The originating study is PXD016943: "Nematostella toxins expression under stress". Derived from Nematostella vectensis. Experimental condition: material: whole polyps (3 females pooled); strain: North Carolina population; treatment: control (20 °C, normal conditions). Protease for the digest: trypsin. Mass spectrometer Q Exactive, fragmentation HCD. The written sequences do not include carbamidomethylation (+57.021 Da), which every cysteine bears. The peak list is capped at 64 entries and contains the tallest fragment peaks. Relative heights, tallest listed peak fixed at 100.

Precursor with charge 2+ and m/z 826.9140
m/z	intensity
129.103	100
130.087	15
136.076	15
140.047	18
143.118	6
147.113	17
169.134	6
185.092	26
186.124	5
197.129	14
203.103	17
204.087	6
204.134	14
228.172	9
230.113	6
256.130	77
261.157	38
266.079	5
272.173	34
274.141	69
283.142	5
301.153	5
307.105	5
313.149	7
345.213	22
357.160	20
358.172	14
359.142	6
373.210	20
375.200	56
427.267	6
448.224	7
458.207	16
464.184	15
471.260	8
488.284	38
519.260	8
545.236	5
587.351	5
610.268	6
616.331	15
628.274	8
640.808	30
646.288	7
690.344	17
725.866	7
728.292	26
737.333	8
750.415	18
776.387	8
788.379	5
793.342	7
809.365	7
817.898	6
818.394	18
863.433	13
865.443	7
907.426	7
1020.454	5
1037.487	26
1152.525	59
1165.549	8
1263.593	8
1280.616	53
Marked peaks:
129.103	y1-H2O
130.087	y1-NH3
136.076	imm. Y
147.113	y1
185.092	b2-H2O
186.124	y2-H2O
203.103	b2
204.134	y2
228.172	internal-VK
256.130	b3-H2O
261.157	y3
274.141	b3
301.153	internal-KDG
345.213	a4
358.172	y4-NH3
373.210	b4
375.200	y4
471.260	y5-NH3
488.284	y5
587.351	y6
616.331	b6
640.808	y12++
690.344	y13++
725.866	y14++
750.415	y7
776.387	y15++
788.379	b8
817.898	prec-H2O++
818.394	prec-NH3++
865.443	y8
1020.454	y10-NH3
1037.487	y10
1152.525	y11
1165.549	b11
1263.593	y12-NH3
1280.616	y12
Assignment: TTAVKDGDDYVINGGK
Confidence in the match: very strong, 99%
Theoretical neutral mass: 1651.8053 Da; Error: +4.9 ppm; Bond coverage: 14 of 15; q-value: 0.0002; Measured neutral mass: 1651.813 Da